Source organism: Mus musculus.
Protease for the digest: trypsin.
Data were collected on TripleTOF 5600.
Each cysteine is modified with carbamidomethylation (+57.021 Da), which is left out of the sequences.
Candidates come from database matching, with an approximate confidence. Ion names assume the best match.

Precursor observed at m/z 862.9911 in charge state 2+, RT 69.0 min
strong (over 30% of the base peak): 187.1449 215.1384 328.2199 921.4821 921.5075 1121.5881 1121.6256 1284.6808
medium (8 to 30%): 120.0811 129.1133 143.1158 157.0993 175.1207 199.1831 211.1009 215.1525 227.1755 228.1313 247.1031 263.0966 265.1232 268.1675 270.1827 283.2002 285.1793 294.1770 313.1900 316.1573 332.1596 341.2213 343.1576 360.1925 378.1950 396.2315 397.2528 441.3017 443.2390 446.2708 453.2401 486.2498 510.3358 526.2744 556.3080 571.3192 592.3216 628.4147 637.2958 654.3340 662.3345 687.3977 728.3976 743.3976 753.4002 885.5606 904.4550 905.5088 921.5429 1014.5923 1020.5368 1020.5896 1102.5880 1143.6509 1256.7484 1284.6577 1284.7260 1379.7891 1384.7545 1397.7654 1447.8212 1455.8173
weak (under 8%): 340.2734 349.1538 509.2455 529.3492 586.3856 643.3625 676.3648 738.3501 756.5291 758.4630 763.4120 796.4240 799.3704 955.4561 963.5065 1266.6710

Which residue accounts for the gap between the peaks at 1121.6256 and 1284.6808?
Observed difference: 163.0552. Matching residue: tyrosine (Y). Residue mass: 163.0633.

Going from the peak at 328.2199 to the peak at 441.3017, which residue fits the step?
A difference of 113.0818 is observed; it matches leucine or isoleucine (L/I), residue mass 113.0841.

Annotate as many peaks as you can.
immonium F 120.0811 | immonium R 129.1133 | y1 175.1207 | a2 187.1449 | b2 215.1384 | b3 328.2199 | b4 441.3017 | y4-NH3 509.2455 | y4 526.2744 | y5 654.3340 | b6-H2O 687.3977 | y6 753.4002 | y8-NH3 904.4550 | y8 921.4821 | y10 1121.6256 | b12 1256.7484 | y11-H2O 1266.6710 | y11 1284.6808 | y12 1397.7654

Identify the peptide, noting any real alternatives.
TLLLYTVPAVQGFFR (confidence 99%)

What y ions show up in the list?
y1, y4, y5, y6, y8, y10, y11 and y12.